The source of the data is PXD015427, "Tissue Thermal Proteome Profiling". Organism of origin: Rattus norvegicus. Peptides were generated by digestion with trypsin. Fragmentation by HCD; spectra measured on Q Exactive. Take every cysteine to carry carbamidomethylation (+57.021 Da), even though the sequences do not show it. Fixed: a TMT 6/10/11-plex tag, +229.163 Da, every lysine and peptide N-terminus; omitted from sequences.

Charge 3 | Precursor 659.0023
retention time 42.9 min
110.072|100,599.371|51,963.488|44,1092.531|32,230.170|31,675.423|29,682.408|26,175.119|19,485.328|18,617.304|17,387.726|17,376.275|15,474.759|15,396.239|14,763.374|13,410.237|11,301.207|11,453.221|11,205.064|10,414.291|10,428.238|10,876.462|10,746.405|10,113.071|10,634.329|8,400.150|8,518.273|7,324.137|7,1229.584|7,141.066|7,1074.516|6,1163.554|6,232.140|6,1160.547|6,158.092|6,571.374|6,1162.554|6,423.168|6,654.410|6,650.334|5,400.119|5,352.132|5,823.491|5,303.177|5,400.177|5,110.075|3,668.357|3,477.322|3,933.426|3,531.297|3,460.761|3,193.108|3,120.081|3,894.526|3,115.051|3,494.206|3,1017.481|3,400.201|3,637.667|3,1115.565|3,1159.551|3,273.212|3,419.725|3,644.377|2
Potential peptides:
1. ALANM[Oxidation]HESLEW[Dioxidation]LAGR, 0.90
PTMs: oxidation on M5 and dioxidation on W11; Theoretical neutral mass: 1973.9832 Da; Bonds covered: 13 of 14; Neutral mass: 1973.985 Da; Order not fixed by the main ion series: W11-L12
Assigned peaks: 110.072: Imm-H, 158.092: y1-17, 175.119: y1, 230.170: cleaved tag, 232.140: y2, 273.212: a1, 301.207: b1, 303.177: y3, 414.291: b2, 485.328: b3, 571.374: a4, 599.371: b4, 617.304: y5-17, 634.329: y5, 637.667: prec-64^3, 682.408: b5-64, 746.405: b5, 763.374: y6, 876.462: y7, 963.488: y8, 1074.516: y9-18, 1092.531: y9, 1229.584: y10